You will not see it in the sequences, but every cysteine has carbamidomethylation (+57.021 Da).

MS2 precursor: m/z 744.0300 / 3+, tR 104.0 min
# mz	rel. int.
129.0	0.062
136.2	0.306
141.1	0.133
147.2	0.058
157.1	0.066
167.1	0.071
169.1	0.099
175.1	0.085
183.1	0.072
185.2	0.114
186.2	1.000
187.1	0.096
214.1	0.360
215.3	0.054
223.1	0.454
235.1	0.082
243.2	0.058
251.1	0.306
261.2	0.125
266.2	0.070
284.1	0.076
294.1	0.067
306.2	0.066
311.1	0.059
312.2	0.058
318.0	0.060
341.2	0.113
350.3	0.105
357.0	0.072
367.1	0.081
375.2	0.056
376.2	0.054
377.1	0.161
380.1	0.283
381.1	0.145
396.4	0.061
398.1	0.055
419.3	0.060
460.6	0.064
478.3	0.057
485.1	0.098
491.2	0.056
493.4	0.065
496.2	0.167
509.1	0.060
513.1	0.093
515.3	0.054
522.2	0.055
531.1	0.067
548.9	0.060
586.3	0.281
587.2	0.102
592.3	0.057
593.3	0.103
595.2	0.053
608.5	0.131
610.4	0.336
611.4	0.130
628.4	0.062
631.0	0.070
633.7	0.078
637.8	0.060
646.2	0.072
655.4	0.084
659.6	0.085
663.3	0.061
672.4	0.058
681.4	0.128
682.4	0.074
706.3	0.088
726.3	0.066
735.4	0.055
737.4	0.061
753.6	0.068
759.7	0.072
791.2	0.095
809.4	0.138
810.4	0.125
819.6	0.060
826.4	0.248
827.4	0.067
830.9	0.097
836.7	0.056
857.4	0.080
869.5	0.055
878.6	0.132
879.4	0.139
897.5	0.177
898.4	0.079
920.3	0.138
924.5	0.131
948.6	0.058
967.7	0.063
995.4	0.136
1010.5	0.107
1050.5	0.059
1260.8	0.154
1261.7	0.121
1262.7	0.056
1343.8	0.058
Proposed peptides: {"NVYPSVET[Phospho]PLLQGAAPHDNK": 0.95}
Mods: phosphorylation on T8
Elemental formula: C95H149N26O34P
Calculated mass: 2229.0467 Da
Precursor mass error: +9.6 ppm
Backbone bonds with an ion: 9 of 19
Protein: Protein SNA4 (SNA4, Q07549)
Organism: Saccharomyces cerevisiae
Precursor neutral mass: 2229.068 Da
Residues the ladder does not order: Y3-T8, P9-L10, L11-Q12, G13-A14, P16-D18
Matched peaks: 136.2 [immonium Y], 147.2 [y1], 186.2 [a2], 214.1 [b2], 243.2 [y2-H2O], 261.2 [y2], 341.2 [y6^2], 377.1 [b3 or y7^2], 496.2 [y4-NH3], 592.3 [y5-H2O], 593.3 [y5-NH3], 610.4 [y5], 611.4 [y5+i], 631.0 [y12^2], 663.3 [y6-H2O], 672.4 [y13-H3PO4^2], 681.4 [y6], 682.4 [y6+i], 706.3 [y19^3], 735.4 [y7-NH3], 809.4 [y8], 826.4 [y15-H2O^2], 879.4 [y16^2 or b17-H3PO4^2], 920.3 [y9-NH3], 1050.5 [y10], 1260.8 [y12], 1261.7 [y12+i], 1343.8 [y13-H3PO4]

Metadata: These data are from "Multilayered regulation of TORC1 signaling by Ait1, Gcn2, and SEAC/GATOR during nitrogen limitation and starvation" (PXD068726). The sample originates from Saccharomyces cerevisiae. Proteins reduced/alkylated (TCEP, iodoacetamide), digested with LysC then trypsin, C18 desalted, phosphopeptides enriched with Ti(IV)-IMAC (flow-through kept for total protein); label-free LC-MS/MS on Orbitrap Fusion Lumos. Peptides were produced with trypsin as the protease. Spectra were acquired on Orbitrap Fusion Lumos. MS2 resolution: low (0.5 m/z tolerance).